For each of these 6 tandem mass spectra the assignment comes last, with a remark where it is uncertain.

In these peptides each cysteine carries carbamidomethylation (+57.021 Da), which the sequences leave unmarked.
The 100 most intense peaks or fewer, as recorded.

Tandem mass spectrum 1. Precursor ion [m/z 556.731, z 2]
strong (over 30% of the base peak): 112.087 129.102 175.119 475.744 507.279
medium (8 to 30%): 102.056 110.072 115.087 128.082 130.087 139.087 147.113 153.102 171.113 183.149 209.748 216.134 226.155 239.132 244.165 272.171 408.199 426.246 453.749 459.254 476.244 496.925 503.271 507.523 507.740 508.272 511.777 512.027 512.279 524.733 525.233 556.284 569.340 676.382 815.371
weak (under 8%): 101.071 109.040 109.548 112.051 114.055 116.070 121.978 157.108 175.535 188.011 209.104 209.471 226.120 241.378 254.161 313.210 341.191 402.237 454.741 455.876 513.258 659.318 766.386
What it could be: unassigned
Observed mass: 1111.447 Da

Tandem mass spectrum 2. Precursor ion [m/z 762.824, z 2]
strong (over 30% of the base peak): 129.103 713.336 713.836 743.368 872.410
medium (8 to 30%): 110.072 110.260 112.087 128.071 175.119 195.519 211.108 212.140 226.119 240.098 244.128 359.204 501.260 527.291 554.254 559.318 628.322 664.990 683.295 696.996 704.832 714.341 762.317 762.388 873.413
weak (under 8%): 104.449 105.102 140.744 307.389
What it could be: not identified
Observed mass: 1523.633 Da

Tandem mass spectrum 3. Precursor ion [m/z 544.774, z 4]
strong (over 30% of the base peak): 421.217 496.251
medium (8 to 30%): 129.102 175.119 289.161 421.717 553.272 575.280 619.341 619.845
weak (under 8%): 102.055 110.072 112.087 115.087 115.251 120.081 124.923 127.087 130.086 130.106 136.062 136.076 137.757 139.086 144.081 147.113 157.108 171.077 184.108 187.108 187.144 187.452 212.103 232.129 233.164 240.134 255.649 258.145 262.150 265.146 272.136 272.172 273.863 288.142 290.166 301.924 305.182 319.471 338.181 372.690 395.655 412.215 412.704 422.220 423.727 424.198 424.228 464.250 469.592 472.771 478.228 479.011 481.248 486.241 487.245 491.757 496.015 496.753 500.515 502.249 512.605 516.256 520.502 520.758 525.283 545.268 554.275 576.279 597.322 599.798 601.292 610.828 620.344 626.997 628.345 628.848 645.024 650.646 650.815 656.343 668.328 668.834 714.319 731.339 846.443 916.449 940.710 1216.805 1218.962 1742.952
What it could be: not identified
Observed mass: 2175.067 Da

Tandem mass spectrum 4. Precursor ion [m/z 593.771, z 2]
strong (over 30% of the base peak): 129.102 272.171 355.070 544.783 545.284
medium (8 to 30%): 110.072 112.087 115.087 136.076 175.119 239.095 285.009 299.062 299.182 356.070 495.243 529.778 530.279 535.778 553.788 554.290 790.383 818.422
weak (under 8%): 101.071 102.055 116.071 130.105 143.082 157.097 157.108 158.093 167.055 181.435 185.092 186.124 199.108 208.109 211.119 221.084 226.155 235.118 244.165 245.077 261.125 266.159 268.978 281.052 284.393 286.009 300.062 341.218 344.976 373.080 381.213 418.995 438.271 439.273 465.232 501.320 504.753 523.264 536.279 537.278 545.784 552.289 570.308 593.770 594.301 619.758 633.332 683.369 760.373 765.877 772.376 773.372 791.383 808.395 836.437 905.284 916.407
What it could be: no confident match
Observed mass: 1185.527 Da

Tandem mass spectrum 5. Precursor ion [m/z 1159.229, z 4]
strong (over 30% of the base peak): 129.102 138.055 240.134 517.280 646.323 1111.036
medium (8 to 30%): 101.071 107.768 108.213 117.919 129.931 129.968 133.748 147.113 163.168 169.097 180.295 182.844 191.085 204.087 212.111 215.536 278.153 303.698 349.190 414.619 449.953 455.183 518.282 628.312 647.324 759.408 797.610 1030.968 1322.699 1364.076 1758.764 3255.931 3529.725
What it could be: unassigned
Observed mass: 4632.887 Da

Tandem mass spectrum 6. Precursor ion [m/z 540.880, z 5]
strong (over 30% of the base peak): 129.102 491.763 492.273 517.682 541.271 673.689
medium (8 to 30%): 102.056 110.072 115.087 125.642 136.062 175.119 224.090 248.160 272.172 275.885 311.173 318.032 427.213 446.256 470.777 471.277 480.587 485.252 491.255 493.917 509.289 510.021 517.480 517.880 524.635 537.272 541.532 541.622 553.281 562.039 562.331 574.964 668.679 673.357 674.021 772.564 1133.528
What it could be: no reliable match
Observed mass: 2699.364 Da

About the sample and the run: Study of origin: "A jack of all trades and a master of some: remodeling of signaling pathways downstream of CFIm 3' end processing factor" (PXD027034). Sample: Homo sapiens. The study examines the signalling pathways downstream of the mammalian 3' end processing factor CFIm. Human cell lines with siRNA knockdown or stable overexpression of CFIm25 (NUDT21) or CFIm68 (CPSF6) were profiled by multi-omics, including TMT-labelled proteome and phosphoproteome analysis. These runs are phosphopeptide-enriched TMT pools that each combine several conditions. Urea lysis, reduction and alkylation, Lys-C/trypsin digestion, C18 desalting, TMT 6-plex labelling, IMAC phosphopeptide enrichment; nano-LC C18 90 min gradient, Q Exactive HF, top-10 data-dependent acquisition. Instrument for these spectra: Q Exactive HF.